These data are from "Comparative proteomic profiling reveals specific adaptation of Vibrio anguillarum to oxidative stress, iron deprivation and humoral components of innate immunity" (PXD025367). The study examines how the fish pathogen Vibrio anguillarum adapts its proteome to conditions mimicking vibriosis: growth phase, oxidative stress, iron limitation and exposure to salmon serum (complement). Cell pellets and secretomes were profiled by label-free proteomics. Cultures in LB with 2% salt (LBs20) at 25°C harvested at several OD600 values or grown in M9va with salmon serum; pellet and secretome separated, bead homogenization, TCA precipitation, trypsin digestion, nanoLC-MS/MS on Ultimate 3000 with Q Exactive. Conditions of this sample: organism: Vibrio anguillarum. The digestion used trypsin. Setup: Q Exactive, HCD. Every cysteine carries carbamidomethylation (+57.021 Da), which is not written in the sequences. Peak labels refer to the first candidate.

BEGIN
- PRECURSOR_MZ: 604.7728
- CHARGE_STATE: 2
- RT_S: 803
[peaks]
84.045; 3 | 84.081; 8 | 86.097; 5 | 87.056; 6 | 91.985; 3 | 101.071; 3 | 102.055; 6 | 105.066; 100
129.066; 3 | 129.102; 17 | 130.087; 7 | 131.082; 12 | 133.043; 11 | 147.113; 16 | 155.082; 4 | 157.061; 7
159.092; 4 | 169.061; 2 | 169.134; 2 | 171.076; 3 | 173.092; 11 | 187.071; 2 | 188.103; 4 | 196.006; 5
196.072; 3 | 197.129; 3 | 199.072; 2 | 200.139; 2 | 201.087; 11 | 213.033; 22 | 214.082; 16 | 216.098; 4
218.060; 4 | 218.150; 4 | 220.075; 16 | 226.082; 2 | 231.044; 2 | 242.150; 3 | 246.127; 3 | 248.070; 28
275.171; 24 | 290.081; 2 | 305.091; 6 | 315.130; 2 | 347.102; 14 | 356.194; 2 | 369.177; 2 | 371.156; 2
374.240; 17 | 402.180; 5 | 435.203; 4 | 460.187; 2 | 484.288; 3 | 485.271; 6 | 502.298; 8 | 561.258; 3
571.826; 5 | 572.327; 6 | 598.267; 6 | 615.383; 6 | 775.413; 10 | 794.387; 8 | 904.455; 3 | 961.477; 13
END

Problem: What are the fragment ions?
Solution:
84.045,imm. E-H2O
84.081,imm. K-NH3
86.097,imm. L/I
101.071,imm. Q
102.055,imm. E
129.102,y1-H2O
130.087,y1-NH3
133.043,imm. C(cam)
147.113,y1
200.139,y2-H2O
218.150,y2
220.075,a2
248.070,b2
275.171,y3
305.091,b3
347.102,internal-CGE
356.194,internal-QVGA
374.240,y4
402.180,internal-CIQ
460.187,internal-GECI
485.271,y5-NH3
502.298,y5
561.258,y10++
615.383,y6
775.413,y7
904.455,y8
961.477,y9

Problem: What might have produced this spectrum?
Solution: SCGECIQVGAK (99%)

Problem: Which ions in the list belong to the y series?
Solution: y1, y2, y3, y4, y5, y6, y7, y8, y9 and y10.

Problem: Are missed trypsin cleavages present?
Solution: Zero.

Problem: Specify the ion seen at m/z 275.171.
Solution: mz=275.171; ion=y3; description=the last 3 residues (GAK), charge 1+

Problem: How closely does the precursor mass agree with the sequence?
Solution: The mass error is -1.2 ppm, as the calculated m/z is 604.7735.